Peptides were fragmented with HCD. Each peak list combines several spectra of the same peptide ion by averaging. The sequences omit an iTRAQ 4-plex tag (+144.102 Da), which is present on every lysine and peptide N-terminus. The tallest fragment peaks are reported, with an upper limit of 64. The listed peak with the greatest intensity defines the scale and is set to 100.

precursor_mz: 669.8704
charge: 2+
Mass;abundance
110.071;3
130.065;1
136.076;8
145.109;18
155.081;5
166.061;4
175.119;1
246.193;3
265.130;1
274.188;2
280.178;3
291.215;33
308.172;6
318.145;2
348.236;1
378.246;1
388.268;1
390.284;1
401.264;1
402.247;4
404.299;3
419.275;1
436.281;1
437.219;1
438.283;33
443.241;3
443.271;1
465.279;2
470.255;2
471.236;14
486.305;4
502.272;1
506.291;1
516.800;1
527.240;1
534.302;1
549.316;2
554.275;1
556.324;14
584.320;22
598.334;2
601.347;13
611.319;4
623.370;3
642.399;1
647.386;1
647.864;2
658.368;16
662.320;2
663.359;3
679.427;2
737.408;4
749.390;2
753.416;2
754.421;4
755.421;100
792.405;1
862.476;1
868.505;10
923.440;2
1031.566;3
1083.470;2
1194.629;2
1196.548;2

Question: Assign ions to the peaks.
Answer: 136.076 Imm-Y, 145.109 intact tag, 155.081 PG internal, 274.188 y1-NH3, 280.178 a1, 291.215 y1, 308.172 b1, 318.145 PGY internal, 438.283 y2, 443.241 a2, 471.236 b2, 556.324 a3, 584.320 b3, 601.347 y3, 658.368 y4, 663.359 b4-H2O, 755.421 y5, 868.505 y6, 1031.566 y7

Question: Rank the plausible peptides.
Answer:
1. YYLPGYFK (99%)

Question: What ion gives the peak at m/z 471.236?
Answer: Assignment for m/z 471.236: b2, i.e. the first 2 residues (YY), charge 1+.

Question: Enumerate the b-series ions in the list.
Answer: b1, b2 and b3.

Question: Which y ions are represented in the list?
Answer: y1, y2, y3, y4, y5, y6 and y7.